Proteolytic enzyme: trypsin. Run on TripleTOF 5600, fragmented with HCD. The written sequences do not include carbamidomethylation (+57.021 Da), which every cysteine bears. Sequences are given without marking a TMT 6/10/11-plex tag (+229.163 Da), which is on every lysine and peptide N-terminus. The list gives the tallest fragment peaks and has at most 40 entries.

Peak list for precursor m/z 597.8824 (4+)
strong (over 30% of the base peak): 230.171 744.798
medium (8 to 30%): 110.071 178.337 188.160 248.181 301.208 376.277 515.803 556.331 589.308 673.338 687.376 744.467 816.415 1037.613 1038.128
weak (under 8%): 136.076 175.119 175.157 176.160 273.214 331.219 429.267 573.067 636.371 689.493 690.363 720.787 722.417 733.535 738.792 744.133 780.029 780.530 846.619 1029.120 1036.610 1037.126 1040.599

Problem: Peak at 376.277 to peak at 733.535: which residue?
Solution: The gap amounts to 357.258; the matching residue is lysine (K) with a TMT 6/10/11-plex tag at residue mass 357.258.

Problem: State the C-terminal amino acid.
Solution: K, lysine.

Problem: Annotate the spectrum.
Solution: 230.171 = intact tag, 273.214 = a1, 301.208 = b1, 376.277 = y1, 429.267 = b2, 515.803 = b5 2+, 636.371 = b7 2+, 673.338 = b4, 722.417 = b9 2+, 733.535 = y2, 846.619 = y3

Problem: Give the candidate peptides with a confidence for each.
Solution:
1. AQEDKLQTAVLKK	high

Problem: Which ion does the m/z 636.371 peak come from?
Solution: The peak at m/z 636.371 is b7 2+: the first 7 residues (AQEDKLQ), charge 2+.

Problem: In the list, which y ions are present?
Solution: y1, y2 and y3.

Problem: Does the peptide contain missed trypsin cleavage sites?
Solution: 2; cleavage was missed after K5 and K12.